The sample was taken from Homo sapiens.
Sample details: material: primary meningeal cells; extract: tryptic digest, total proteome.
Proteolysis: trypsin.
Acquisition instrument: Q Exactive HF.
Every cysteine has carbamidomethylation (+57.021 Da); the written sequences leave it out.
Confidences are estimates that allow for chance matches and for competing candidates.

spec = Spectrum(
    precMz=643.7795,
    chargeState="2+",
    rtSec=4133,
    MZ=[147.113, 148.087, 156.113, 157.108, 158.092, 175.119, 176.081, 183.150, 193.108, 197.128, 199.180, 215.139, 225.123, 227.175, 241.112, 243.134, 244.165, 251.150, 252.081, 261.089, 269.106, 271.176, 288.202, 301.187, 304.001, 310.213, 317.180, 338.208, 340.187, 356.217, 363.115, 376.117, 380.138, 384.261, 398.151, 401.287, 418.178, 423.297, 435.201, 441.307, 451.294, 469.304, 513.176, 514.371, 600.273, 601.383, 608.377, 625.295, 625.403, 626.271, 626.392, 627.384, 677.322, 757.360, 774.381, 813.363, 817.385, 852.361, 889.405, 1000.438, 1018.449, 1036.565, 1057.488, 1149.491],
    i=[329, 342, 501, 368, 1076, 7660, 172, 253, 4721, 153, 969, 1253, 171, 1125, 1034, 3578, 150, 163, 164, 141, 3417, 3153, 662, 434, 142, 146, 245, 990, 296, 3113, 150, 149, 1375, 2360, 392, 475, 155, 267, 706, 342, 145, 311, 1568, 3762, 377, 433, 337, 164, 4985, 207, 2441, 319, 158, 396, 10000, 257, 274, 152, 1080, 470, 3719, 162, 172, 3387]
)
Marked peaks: 175.119: y1 +R; 435.201: y3 +ME; 677.322: y5 +LE; 774.381: y6 +P; 889.405: y7 +D; 1018.449: y8 +E; 1149.491: y9 +M; 269.106: b2 +HM; 398.151: b3 +E; 513.176: b4 +D; 852.361: b7 +PLE; 157.108: y1-H2O; 158.092: y1-NH3; 418.178: y3-NH3; 757.360: y6-NH3; 1000.438: y8-H2O; 380.138: b3-H2O; 241.112: a2; 215.139: LE-CO internal; 225.123: LE-H2O internal; 243.134: LE internal; 261.089: ME internal; 340.187: PLE internal; 376.117: MED internal; 600.273: PLEME internal
Shortlist:
* HMEDPLEMER, probability 99%
Formula: C52H83N15O19S2 | Intensity explained: 55% | Bond coverage: 7 of 9 | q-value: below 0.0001 | From protein: Cytoglobin (CYGB, Q8WWM9) | Species: Homo sapiens